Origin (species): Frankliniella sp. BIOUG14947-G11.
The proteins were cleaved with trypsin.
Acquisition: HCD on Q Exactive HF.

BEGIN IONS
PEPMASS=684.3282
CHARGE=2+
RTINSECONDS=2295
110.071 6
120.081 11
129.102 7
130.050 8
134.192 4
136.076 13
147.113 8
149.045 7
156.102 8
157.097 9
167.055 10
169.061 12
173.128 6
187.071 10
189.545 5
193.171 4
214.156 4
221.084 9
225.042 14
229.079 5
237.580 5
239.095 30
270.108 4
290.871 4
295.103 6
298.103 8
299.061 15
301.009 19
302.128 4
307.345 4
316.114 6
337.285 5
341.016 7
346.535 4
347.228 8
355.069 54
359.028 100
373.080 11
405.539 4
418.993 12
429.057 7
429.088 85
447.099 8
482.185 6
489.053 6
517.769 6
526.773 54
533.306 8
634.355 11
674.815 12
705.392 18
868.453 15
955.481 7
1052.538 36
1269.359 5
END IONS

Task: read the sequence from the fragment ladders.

The neutral mass is 1366.642 Da for the 2+ precursor at m/z 684.3282.

y ions read from the C-terminal end; the starting point is water plus a proton (19.018):
y1 147.113: +128.095 = K
y? 347.228: +200.115 = a gap that may be L/I + S, or T + V (this step gives no order)
y? 533.306: +186.078 = W
y? 634.355: +101.049 = T
y? 705.392: +71.037 = A
y? 868.453: +163.061 = Y
y? 955.481: +87.028 = S
y? 1052.538: +97.057 = P
Last y ion to MH+: 315.11 = a gap that may be E + W (this step gives no order)

Start at 1.007 (a proton) and follow the b series from the N-terminus:
b? 187.071: +186.064 = a gap that may be W, or A + D, or E + G (this step gives no order)
b? 316.114: +129.043 = E

Putting the steps together: {186.064}EPSYATW{200.115}K. This is not a full sequence.

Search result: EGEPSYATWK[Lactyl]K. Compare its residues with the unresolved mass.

186.064: EG, 186.064 by calculation
200.115: K[Lactyl], 200.116 by calculation
Peptide mass: 1366.640 Da (calculated).

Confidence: highly likely
Labelled peaks: 129.102 = y1-H2O, 136.076 = imm(Y), 147.113 = y1, 169.061 = b2-H2O, 187.071 = b2, 298.103 = b3-H2O, 316.114 = b3, 347.228 = y2, 482.185 = b5-H2O, 517.769 = y8-H2O^2, 526.773 = y8^2, 533.306 = y3, 634.355 = y4, 705.392 = y5, 868.453 = y6, 955.481 = y7, 1052.538 = y8